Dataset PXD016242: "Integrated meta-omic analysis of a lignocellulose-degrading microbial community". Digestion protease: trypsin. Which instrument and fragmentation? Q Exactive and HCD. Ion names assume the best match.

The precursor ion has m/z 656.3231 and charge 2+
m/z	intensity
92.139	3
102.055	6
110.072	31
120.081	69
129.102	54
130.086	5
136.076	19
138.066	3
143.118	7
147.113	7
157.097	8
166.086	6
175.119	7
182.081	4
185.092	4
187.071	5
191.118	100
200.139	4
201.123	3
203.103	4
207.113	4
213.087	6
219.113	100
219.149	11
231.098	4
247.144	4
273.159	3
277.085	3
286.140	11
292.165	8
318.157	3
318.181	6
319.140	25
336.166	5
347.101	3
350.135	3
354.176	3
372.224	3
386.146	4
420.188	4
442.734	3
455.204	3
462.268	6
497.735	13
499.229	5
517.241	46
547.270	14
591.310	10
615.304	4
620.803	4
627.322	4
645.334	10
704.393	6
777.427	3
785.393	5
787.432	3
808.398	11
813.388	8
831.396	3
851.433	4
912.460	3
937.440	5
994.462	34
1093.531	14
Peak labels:
182.081 → y1 +Y
319.140 → y2 +H
420.188 → y3 +T
517.241 → y4 +P
645.334 → y5 +K
808.398 → y6 +Y
937.440 → y7 +E
994.462 → y8 +G
497.735 → y8(2+)
1093.531 → y9 +V
547.270 → y9(2+)
620.803 → y10(2+) +F
219.113 → b2 +AF
318.181 → b3 +V
499.229 → y4-H2O
627.322 → y5-H2O
191.118 → a2
129.102 → int VG-CO
157.097 → int VG
187.071 → int GE
219.149 → int FV-CO
247.144 → int FV
286.140 → int VGE
292.165 → int YK
318.157 → int PTH-H2O
336.166 → int PTH
350.135 → int GEY
102.055 → imm. E
110.072 → imm. H
120.081 → imm. F
136.076 → imm. Y
Possible peptides:
  AFVGEYKPTHY [99%]
Modified residues: none
Elemental formula: C63H86N14O17
Theoretical neutral mass: 1310.6295 Da
Bond coverage: 10 of 10
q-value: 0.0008
Protein: Pyruvate flavodoxin/ferredoxin oxidoreductase domain protein (Cthe_2392, A3DI15)
Residues: 189-199
Neutral mass: 1310.632 Da
Specificity: one end was not made by the enzyme